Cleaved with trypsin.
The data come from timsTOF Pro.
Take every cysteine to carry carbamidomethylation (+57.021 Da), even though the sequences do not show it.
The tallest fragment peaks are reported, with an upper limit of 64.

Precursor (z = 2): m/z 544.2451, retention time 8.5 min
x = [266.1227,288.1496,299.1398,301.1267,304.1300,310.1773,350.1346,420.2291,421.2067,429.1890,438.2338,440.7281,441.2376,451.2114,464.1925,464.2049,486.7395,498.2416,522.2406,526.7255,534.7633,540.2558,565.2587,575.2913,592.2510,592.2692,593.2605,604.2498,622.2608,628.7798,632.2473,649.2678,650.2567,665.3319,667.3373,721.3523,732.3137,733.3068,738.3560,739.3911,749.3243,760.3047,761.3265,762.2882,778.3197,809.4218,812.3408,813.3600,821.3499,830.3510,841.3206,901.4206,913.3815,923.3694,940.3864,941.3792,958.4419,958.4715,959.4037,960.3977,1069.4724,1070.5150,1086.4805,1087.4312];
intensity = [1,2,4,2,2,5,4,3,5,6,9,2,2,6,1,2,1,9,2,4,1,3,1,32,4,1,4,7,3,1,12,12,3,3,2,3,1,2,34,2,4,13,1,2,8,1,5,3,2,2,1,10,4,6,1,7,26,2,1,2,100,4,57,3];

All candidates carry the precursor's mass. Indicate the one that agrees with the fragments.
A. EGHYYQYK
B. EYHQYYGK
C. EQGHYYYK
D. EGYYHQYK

D, sequence EGYYHQYK.

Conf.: secure
Fragment ions:
y5 738.3560
y4 575.2913
y7 958.4419
b6-H2O 760.3047
b5-H2O 632.2473
y6 901.4206
y3 438.2338
b6 778.3197
b7 941.3792
y6++ 451.2114
b7-H2O 923.3694
int. YHQ 429.1890
y2 310.1773
y3-NH3 421.2067
a7 913.3815
b3 350.1346
int. YYHQ 592.2510
b5 650.2567
a5 622.2608
y4++ 288.1496
int. YYH 464.1925